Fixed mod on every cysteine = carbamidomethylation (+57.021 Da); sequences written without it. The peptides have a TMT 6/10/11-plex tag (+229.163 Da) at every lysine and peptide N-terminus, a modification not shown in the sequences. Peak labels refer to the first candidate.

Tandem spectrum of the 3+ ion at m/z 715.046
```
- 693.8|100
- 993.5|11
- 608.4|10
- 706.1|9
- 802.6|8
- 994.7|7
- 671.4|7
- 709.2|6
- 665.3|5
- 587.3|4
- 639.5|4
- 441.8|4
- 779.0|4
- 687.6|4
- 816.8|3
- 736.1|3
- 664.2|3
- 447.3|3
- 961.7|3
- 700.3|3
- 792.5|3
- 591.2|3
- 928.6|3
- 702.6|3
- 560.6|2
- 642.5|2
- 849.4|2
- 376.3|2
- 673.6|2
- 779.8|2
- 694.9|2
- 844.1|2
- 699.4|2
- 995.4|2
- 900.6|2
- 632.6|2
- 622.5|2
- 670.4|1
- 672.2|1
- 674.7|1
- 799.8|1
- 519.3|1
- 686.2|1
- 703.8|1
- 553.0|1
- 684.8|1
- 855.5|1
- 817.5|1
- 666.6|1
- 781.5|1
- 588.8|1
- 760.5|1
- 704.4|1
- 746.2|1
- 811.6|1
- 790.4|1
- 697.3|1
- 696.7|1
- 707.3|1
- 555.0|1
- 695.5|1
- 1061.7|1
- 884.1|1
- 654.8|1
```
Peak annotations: {"y1+": 376.3, "y2+": 447.3, "y3+": 560.6, "y5+": 802.6, "y9++": 591.2, "b4+": 687.6, "b5+": 816.8, "b11++": 736.1, "b12++": 792.5}
Shortlist:
  NLTEEM[Oxidation]AGLDEIIAK with a sodium ion in place of a proton (+21.982 Da); the site is not settled (prob. 40%)
Precursor neutral mass: 2142.116 Da

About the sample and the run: The sample was prepared from Mus musculus. Cross-sectional aging study of hearts from genetically diverse Diversity Outbred mice at 6, 12 and 18 months of age, combining transcriptome and TMT proteome data to find age-related changes and genetic loci modulating them. Ten mice of mixed age and sex were labelled per TMT 10-plex batch, and each batch was fractionated. Conditions of this sample: strain: Diversity Outbred; material: heart; mixed in run: 10 mice of ages 6, 12 and 18 months, both sexes. Proteins were subjected to digestion with trypsin. Instrument: Orbitrap Fusion, CID. Fragments were measured at unit resolution, so match them within 0.5 m/z.